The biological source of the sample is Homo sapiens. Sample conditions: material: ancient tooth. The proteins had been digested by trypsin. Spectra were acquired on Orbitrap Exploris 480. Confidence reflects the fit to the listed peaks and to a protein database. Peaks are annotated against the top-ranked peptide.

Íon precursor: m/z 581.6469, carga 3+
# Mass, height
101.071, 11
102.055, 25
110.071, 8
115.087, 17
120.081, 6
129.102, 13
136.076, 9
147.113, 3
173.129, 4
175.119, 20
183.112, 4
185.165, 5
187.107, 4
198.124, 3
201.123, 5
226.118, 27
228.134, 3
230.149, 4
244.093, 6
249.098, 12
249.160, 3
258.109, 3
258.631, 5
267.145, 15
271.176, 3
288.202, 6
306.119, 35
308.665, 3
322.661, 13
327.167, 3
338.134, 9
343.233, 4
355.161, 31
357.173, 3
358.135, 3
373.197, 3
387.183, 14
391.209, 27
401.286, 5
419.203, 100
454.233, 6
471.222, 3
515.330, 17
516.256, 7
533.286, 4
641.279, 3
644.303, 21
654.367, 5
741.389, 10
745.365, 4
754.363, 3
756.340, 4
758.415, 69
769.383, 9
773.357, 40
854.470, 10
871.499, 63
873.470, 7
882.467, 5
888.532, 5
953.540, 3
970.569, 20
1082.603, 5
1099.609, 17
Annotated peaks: -
Shortlist: none found